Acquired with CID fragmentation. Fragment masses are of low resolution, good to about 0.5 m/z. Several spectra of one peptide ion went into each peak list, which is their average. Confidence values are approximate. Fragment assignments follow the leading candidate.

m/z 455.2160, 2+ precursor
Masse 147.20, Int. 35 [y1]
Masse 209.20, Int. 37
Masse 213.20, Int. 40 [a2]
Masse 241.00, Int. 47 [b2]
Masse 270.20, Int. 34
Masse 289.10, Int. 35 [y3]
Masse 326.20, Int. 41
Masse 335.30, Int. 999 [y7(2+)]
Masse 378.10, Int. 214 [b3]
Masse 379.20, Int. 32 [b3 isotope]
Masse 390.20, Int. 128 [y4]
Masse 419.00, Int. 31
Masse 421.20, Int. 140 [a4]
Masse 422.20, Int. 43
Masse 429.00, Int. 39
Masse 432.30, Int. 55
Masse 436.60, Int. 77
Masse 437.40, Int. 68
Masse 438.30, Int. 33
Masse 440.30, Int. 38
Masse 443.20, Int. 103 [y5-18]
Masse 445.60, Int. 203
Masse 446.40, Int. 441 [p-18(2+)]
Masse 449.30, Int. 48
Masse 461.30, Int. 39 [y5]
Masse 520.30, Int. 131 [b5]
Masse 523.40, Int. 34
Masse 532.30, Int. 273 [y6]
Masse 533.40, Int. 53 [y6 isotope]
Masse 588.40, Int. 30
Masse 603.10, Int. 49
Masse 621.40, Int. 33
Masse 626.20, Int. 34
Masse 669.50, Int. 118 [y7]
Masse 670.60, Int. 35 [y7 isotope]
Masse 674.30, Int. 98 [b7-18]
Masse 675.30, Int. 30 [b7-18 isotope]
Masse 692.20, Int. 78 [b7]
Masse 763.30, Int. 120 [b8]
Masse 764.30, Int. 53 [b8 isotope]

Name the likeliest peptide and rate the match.
1. C(+39.99)PHAATAAK: 99%

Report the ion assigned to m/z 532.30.
That's y6 at m/z 532.30, in other words the last 6 residues (AATAAK), charge 1+.

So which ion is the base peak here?
m/z 335.30 is identified as y7(2+), representing the last 7 residues (HAATAAK), charge 2+.

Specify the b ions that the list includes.
b2, b3, b5, b7 and b8.

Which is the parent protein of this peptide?
Chorismate synthase (SPCC1223.14, O74413), residues 208 to 216.